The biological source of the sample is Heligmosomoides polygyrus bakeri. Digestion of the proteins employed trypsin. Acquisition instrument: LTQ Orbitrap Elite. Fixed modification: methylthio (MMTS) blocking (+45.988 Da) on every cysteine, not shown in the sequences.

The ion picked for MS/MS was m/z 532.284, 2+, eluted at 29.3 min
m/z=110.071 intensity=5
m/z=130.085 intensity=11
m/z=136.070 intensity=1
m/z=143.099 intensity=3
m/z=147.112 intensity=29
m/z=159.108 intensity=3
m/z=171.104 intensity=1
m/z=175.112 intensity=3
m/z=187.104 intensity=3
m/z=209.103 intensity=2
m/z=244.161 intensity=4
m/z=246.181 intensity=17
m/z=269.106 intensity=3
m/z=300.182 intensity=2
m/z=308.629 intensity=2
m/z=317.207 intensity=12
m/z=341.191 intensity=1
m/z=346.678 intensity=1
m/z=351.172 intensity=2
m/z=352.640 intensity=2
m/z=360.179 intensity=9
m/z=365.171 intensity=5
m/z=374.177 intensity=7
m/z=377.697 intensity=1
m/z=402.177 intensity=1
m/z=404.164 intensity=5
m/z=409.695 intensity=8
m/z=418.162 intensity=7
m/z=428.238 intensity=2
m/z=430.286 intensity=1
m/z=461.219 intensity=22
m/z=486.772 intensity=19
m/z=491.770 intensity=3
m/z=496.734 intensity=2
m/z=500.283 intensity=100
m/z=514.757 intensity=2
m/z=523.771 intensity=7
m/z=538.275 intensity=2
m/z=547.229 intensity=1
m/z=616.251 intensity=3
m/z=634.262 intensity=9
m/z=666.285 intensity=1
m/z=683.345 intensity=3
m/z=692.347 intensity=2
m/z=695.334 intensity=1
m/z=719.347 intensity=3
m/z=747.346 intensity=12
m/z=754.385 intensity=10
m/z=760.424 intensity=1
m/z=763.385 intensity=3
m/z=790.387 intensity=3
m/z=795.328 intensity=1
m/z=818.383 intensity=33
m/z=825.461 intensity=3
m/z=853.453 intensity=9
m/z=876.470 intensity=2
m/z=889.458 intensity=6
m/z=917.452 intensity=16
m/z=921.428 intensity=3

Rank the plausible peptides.
M[+15.9949]RDQSIAVK (0.99)

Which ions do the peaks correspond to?
500.283	parent-CH4SO^2+
818.383	b7
147.112	y1
246.181	y2
917.452	b8
747.346	b6
130.085	y1-NH3
754.385	b7-CH4SO
853.453	b8-CH4SO
634.262	b5
409.695	b7^2+
523.771	parent-NH3^2+
374.177	b6^2+
889.458	a8
365.171	b6-H2O^2+
683.345	b6-CH4SO
719.347	a6
790.387	a7
616.251	b5-H2O
308.629	b5-H2O^2+
547.229	b4
760.424	y7

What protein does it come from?
Transthyretin-like family protein (HPBE_LOCUS14156, A0A183FZH2), residues 16 to 24.

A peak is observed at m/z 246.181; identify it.
What appears at m/z 246.181 is y2, namely the last 2 residues (VK), charge 1+.

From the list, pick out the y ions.
y1, y2 and y7.